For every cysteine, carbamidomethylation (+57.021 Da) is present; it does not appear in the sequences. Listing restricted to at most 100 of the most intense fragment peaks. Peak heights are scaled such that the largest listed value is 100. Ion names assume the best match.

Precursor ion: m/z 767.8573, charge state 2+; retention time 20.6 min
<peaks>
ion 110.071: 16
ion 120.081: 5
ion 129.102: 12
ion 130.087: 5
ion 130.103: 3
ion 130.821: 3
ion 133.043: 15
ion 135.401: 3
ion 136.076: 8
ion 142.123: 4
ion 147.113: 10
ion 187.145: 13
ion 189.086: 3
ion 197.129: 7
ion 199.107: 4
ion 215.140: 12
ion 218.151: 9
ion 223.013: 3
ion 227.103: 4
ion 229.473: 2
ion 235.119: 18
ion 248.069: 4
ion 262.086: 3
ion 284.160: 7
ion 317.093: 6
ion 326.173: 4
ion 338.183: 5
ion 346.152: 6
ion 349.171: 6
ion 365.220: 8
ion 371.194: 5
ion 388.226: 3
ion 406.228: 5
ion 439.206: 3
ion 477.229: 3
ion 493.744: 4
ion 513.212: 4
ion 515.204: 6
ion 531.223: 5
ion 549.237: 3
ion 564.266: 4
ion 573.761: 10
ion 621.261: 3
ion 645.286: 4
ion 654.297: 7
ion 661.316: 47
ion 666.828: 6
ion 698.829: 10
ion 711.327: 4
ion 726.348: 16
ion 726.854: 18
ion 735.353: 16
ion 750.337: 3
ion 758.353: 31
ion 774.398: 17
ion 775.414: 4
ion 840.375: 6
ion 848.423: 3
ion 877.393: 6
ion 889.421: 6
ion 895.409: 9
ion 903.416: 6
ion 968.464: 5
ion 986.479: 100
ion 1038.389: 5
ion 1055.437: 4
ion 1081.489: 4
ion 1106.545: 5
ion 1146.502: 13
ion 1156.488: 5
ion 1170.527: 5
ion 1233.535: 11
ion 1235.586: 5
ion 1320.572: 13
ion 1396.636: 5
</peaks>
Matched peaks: 147.113 [y1], 349.171 [y3], 477.229 [y4], 564.266 [y5], 661.316 [y6], 774.398 [y7], 889.421 [y8], 986.479 [y9], 493.744 [y9(2+)], 1146.502 [y10], 573.761 [y10(2+)], 1233.535 [y11], 1320.572 [y12], 711.327 [y13(2+)], 215.140 [b2], 549.237 [b5], 129.102 [y1-H2O], 130.087 [y1-NH3], 968.464 [y9-H2O], 197.129 [b2-H2O], 284.160 [b3-H2O], 371.194 [b4-H2O], 531.223 [b5-H2O], 187.145 [a2], 189.086 [internal TS], 248.069 [internal SC], 326.173 [internal PDL], 133.043 [Imm-C(cam)]
Candidates, best first: {"LTSSCPDLPSQSDK": "99%"}
Matched intensity: 53% | Bonds covered: 12 of 13 | From protein: Syntaxin-17 (Stx17, Q9D0I4) | Residues: 285-298 | Measured neutral mass: 1533.700 Da

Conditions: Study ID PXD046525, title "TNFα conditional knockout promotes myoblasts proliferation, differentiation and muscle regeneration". Origin (species): Mus musculus. Conditions of this sample: material: primary myoblasts; genotype: floxed control (Tnf flox); time: 2 days differentiation; extract: cytoplasmic protein fraction. Protease used: trypsin. Recorded with HCD fragmentation (instrument: Orbitrap Exploris 480).